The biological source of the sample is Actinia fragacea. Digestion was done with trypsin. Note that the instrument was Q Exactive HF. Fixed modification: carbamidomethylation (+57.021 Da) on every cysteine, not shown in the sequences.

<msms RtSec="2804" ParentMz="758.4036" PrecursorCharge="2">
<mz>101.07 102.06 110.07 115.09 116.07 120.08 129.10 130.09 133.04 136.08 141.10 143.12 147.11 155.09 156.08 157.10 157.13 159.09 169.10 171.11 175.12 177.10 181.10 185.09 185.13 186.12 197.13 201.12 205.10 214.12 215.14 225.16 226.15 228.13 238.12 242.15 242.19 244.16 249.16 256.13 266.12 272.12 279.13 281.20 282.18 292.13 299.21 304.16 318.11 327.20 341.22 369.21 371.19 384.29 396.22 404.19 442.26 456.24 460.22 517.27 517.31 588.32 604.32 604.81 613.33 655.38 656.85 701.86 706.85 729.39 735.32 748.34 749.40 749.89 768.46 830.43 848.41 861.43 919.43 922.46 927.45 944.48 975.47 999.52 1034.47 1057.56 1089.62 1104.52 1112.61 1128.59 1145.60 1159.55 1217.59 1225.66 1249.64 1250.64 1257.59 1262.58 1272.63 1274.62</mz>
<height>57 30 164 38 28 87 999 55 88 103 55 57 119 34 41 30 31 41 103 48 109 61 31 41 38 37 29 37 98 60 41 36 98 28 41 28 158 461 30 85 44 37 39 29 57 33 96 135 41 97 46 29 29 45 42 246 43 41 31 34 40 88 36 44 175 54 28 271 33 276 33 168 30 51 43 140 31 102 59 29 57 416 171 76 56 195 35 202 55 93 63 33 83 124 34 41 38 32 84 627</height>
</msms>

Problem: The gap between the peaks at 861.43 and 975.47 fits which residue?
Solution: The spacing comes out at 114.04. That corresponds to asparagine (N), residue mass 114.04.

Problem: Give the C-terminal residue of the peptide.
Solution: Lysine, K.

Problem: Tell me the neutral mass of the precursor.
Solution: Using (m/z − 1.00728) × 2, the mass is 1514.793 Da.

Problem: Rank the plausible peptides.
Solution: LKGLENLCALCPK
ID confidence: firm, 99%
Lower-ranked matches: none

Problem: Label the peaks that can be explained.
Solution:
102.06 → E immonium
129.10 → y1-18
130.09 → y1-17
133.04 → C(cam) immonium
147.11 → y1
225.16 → b2-17
226.15 → y2-18
242.19 → b2
244.16 → y2
281.20 → b3-18
282.18 → b3-17
299.21 → b3
404.19 → y3
517.27 → y4
588.32 → y5
655.38 → b6
701.86 → y12^2
748.34 → y6
749.40 → parent-18^2
749.89 → parent-17^2
768.46 → b7
861.43 → y7
975.47 → y8
999.52 → b9
1104.52 → y9
1112.61 → b10
1217.59 → y10
1257.59 → y11-17
1272.63 → b11
1274.62 → y11
Probable co-eluting peptide: GFSPAINTPDQITR, charge 2, m/z 758.89; its peaks: y1 175.12, b2 205.10, b3 292.13, b5 460.22, y6 729.39, y7 830.43, y8 944.48, y9 1057.56, y10 1128.59, y11 1225.66